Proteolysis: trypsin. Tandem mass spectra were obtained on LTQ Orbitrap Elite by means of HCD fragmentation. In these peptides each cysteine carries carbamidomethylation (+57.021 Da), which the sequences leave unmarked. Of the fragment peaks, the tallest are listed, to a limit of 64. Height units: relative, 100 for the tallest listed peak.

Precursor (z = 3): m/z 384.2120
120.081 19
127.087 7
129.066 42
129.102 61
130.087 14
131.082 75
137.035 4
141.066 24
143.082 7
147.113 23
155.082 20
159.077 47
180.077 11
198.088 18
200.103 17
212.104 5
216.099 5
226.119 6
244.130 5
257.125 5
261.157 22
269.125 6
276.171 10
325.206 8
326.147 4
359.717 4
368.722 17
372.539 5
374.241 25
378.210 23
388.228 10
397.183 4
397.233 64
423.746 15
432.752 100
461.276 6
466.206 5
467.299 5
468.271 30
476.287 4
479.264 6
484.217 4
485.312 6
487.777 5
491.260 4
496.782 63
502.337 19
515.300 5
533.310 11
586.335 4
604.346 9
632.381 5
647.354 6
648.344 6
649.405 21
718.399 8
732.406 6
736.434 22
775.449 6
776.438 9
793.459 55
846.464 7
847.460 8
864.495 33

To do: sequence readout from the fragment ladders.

Taking the precursor at m/z 384.2120 with its charge of 3+, we get a neutral mass of 1149.614 Da.

Take water plus a proton (19.018) as the start and read the y series from the C-terminus:
y1 147.113: +128.095 = K
y2 261.157: +114.044 = N
y3 374.241: +113.084 = L/I
y4 502.337: +128.096 = K
y5 649.405: +147.068 = F
y6 736.434: +87.029 = S
y7 793.459: +57.025 = G
y8 864.495: +71.036 = A
End of the y ladder to MH+: 286.13 = an open gap

b ions: N-terminus first, starting mass one proton (1.007):
b2 159.077: +158.070 = a gap (could be A + S, or G + T, in either order)
b3 216.099: +57.022 = G

Given the precursor mass, the b ion at 216.099 and the y ion at 864.495 break bonds that are 71.03 apart: A

Combined: {158.070}GAAGSFKLNK. These steps give only the mass of each gap. Mass does not tell L from I, so L stands for either.

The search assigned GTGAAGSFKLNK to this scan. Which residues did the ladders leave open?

- GT: calculated 158.069, observed 158.070
Total: 1149.614 Da calculated, 1149.614 Da from the precursor.

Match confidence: secure, 99%
Peaks accounted for: 432.752 y8^2, 131.082 y2^2, 397.233 y7^2, 496.782 y10^2, 129.102 y1-H2O, 793.459 y7, 159.077 b2, 129.066 GA internal, 864.495 y8, 468.271 y9^2, 374.241 y3, 141.066 b2-H2O, 378.210 precursor-H2O^3, 147.113 y1, 736.434 y6, 261.157 y2, 649.405 y5, 502.337 y4, 120.081 imm F, 198.088 b3-H2O, 368.722 y6^2, 200.103 GAA internal, 423.746 y8-H2O^2, 130.087 y1-NH3, 388.228 y7-H2O^2, 276.171 FK internal, 776.438 y7-NH3, 325.206 y5^2, 143.082 AA internal, 269.125 b4-H2O, 775.449 y7-H2O, 485.312 y4-NH3, 487.777 y10-H2O^2, 257.125 GAAG internal, 244.130 y2-NH3, 216.099 b3, 632.381 y5-NH3, 484.217 b7-H2O, 476.287 SFKL internal, 397.183 b6-H2O, 359.717 y6-H2O^2